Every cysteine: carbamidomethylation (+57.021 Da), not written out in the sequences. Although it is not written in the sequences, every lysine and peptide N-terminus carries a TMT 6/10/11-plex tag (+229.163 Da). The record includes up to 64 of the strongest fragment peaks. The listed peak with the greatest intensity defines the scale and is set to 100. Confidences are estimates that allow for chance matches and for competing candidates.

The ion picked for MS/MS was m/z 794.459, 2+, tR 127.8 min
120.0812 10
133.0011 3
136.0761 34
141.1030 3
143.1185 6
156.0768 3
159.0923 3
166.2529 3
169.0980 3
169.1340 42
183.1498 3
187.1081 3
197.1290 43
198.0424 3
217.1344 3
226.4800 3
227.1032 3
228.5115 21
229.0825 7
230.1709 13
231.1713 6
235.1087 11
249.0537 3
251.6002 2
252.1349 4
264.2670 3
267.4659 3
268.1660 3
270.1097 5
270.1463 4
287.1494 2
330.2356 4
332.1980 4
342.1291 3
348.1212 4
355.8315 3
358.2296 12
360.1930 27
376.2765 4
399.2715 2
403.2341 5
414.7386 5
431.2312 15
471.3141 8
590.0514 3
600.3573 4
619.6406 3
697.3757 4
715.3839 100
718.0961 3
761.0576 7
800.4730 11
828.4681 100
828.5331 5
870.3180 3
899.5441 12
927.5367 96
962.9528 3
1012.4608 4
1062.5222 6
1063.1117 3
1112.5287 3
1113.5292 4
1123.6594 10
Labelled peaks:
136.0761  Imm-Y
169.1340  int VP-CO
197.1290  int VP
230.1709  whole tag
231.1713  y2
235.1087  int YA
330.2356  a1
358.2296  b1
360.1930  int PVY
431.2312  int PVYA
471.3141  b2
600.3573  b3
697.3757  b4-H2O
715.3839  b4
800.4730  a5
828.4681  b5
899.5441  a6
927.5367  b6
1123.6594  b8
Putative peptide: QIEDLVPVYAVL
Est. probability: 99%
Mods: only the fixed ones; Molecular formula: C72[13C]4H123N14[15N]O21; Explained intensity: 75%; Bond coverage: 8 of 11; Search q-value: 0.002; Taxon: Saccharomyces cerevisiae; Residues the ladder does not order: P7-V8, Y9-A10, V11-L12

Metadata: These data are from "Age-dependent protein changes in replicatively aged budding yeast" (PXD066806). Source organism: Saccharomyces cerevisiae. Recorded for this sample: strain: BY4743 (diploid); material: isolated nuclei. The proteins had been digested by trypsin. Instrument = Q Exactive.